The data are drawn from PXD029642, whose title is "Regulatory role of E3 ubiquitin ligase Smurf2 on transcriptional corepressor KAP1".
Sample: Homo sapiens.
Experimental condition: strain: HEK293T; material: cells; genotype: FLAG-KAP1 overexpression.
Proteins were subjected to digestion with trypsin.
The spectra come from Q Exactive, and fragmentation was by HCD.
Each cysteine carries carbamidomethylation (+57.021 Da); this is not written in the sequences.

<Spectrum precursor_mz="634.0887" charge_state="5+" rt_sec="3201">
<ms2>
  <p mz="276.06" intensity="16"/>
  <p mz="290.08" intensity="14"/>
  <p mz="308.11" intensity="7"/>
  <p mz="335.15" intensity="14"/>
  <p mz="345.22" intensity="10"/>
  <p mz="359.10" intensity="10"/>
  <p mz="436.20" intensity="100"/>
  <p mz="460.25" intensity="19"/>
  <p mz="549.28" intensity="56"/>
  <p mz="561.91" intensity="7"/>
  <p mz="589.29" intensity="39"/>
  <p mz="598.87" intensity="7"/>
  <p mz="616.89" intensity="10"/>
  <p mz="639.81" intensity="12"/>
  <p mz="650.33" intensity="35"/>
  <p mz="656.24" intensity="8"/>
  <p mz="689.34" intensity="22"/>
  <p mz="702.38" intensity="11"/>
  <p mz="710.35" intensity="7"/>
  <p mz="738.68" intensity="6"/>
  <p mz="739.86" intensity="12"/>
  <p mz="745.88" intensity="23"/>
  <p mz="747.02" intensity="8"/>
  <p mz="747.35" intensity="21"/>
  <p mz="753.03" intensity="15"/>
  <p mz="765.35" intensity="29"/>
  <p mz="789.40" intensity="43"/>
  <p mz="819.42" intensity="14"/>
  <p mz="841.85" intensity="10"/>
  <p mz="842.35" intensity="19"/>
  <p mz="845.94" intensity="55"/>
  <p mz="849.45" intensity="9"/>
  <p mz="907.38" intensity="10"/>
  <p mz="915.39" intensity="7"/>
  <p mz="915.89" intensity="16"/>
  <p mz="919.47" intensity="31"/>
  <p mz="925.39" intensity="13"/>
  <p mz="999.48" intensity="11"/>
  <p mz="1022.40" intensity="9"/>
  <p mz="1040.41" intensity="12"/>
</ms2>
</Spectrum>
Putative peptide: TVYCNVHKHEPLVLFCES[+27.9949]CDTLTCR (probable)
Modified residues: formylation on S18; Calculated monoisotopic mass: 3165.4140 Da; Intensity explained: 60%; Cleavages seen: 11 of 24; Taxon: Homo sapiens; Observed mass: 3165.407 Da; Order not fixed by the main ion series: T1-L12, C16-E17, C24-R25
Assigned peaks: S[+27.9949]C internal (276.06); CE internal (290.08); FC internal (308.11); y2 (335.15); y3 (436.20); y4 (549.28); y5 (650.33); y10-H2O 2+ (656.24); b12 2+ (739.86); y6 (765.35); b13 2+ (789.40); b14 2+ (845.94); y7-H2O (907.38); b15 2+ (919.47); y7 (925.39); y8-H2O (1022.40); y8 (1040.41)